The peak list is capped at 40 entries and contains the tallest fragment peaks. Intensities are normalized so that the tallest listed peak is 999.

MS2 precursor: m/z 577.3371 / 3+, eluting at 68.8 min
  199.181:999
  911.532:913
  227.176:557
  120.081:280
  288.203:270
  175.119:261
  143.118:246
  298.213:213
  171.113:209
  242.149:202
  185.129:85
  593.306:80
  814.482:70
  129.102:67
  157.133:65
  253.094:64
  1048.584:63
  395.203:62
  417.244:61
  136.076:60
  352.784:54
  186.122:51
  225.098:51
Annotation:
mz,ion
175.12,y1 +R
288.20,y2 +I
417.24,y3 +E
814.48,y8
911.53,y9 +P
1048.58,y10 +H
227.18,b2 +LL
298.21,b3 +A
199.18,a2
143.12,int(AV-CO)
157.13,int(LA-CO)
171.11,int(AV)
185.13,int(LA)
225.10,int(DH-CO)
242.15,int(AVA)
253.09,int(DH)
Match: LLAVAVDHPGGVALEIR (99%)
Chemical formula: C78H132N22O22
Calculated monoisotopic mass: 1728.9887 Da
Error: +0.5 ppm
Intensity explained: 87%
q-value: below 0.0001
Observed mass: 1728.989 Da

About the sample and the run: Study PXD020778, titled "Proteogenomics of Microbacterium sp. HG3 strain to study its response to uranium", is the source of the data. The sample was taken from Microbacterium sp. The enzyme used for digestion was trypsin. Measurements were performed with Q Exactive HF as the instrument.